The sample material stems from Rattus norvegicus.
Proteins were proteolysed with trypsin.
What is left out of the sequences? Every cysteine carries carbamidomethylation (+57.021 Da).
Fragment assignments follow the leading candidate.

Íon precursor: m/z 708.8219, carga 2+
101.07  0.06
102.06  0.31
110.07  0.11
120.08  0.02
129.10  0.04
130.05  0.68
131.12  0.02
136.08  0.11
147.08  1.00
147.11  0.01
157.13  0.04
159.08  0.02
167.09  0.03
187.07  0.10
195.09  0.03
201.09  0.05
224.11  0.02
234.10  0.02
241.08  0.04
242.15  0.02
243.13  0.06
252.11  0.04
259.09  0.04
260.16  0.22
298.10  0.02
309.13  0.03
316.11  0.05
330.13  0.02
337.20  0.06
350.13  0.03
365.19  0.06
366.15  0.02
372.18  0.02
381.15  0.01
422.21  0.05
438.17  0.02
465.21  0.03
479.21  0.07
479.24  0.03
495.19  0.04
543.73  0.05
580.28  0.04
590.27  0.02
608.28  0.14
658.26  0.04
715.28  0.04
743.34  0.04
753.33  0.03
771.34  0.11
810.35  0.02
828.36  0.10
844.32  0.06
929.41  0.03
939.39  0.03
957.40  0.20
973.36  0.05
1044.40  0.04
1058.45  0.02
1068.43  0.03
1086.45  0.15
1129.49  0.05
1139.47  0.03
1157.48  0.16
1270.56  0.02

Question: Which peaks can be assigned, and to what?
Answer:
Imm-Q: 101.07
Imm-E: 102.06
Imm-H: 110.07
y1-NH3: 130.05
Imm-Y: 136.08
y1: 147.08
int(GE-CO): 159.08
int(GH-CO): 167.09
int(GE): 187.07
int(GH): 195.09
int(EA): 201.09
int(EE-H2O): 241.08
y2-H2O: 242.15
y2-NH3: 243.13
int(GGH): 252.11
int(EE): 259.09
y2: 260.16
int(GEE-H2O): 298.10
int(GGHG): 309.13
int(GEE): 316.11
int(EEA): 330.13
a4: 337.20
int(GEY): 350.13
b4: 365.19
int(HGGE): 381.15
b5: 422.21
b10²⁺: 479.21
b6: 479.24
b11²⁺: 543.73
a7: 580.28
b7-H2O: 590.27
b7: 608.28
a8: 743.34
b8-H2O: 753.33
b8: 771.34
b9-H2O: 810.35
b9: 828.36
a10: 929.41
b10-H2O: 939.39
b10: 957.40
a11: 1058.45
b11-H2O: 1068.43
b11: 1086.45
a12: 1129.49
b12-H2O: 1139.47
b12: 1157.48
b13: 1270.56

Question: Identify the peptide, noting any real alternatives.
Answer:
1) IGGHGGEYGEEALQ (prob. 0.99)

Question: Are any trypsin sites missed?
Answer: None present.

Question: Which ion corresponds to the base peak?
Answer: m/z 147.08 = y1; the last residue (Q), charge 1+.

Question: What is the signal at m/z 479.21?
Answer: m/z 479.21 represents b10²⁺, namely the first 10 residues (IGGHGGEYGE), charge 2+.